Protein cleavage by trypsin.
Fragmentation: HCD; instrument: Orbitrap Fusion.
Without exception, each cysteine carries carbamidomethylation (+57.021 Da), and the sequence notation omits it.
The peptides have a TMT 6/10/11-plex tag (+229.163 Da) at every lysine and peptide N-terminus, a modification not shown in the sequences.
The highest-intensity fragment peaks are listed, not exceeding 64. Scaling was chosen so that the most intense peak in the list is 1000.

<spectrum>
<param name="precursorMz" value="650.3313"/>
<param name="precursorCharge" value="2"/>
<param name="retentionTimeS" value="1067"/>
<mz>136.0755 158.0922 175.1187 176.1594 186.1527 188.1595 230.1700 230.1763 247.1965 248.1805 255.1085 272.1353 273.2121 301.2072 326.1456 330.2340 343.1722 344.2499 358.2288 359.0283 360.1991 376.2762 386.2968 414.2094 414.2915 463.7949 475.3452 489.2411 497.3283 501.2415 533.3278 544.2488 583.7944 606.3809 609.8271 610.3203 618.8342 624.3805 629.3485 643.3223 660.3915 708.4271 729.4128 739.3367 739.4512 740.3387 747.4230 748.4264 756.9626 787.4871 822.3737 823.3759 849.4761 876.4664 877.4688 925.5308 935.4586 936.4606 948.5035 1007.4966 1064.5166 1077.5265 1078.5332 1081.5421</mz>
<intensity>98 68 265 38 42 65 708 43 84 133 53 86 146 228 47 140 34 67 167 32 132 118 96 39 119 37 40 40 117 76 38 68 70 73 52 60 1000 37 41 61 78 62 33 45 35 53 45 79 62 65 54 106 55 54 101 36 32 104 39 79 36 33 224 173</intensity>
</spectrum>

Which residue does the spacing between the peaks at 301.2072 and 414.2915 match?
Between the peaks lies a gap of 113.0843, matching leucine or isoleucine (L/I), for which the residue mass is 113.0841.

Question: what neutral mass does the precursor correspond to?
Neutral mass = 2 × (m/z − 1.00728) = 1298.648 Da.

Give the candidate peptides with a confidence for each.
* ALM[+15.9949]YSEANR: 99%

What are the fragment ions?
mz,ion
136.0755,immonium Y
158.0922,y(1)-NH3
175.1187,y(1)
230.1700,intact tag
272.1353,y(2)-NH3
273.2121,a(1)
301.2072,b(1)
343.1722,y(3)-NH3
360.1991,y(3)
386.2968,a(2)
414.2915,b(2)
489.2411,y(4)
497.3283,b(3)-CH4SO
533.3278,a(3)
660.3915,b(4)-CH4SO
739.3367,y(6)
747.4230,b(5)-CH4SO
822.3737,y(7)-CH4SO
876.4664,b(6)-CH4SO
935.4586,y(8)-CH4SO

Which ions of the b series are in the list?
b1 and b2.